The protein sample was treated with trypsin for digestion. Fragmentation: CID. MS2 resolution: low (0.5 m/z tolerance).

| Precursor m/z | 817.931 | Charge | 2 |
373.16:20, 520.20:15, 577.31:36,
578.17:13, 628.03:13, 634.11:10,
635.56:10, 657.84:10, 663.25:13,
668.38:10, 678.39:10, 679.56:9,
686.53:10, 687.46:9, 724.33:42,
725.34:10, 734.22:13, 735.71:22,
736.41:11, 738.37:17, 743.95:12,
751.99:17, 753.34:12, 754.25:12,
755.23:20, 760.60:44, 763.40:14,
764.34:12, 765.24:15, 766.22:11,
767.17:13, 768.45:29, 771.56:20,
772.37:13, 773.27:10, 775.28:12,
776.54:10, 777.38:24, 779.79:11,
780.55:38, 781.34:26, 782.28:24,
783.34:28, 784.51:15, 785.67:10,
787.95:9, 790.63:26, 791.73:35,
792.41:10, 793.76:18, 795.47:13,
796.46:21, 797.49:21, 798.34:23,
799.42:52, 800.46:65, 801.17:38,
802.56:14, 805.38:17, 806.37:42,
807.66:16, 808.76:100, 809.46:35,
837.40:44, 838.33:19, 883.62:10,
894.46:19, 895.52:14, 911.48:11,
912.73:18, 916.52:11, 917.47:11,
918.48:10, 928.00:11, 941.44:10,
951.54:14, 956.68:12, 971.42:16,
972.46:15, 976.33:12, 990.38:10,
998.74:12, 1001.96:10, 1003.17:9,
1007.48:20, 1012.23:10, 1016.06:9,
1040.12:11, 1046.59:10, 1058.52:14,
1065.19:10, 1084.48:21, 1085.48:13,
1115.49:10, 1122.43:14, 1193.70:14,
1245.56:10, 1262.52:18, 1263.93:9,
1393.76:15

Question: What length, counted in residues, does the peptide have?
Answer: Number of residues: 15.

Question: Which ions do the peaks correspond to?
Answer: 373.16 y(3)+, 520.20 y(4)+, 577.31 y(5)+, 578.17 y(5)+ isotope, 724.33 y(6)+, 725.34 y(6)+ isotope, 798.34 b(8)+, 808.76 p-H2O++, 837.40 y(7)+, 838.33 y(7)+ isotope, 911.48 b(9)+, 1007.48 y(9)+, 1058.52 b(10)+, 1115.49 b(11)+, 1193.70 y(11)+, 1245.56 b(12)-NH3+, 1262.52 b(12)+, 1393.76 y(13)+

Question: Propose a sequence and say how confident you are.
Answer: QLAEADGILFGFPTR
Confidence: 99%

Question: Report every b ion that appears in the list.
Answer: b8, b9, b10, b11 and b12.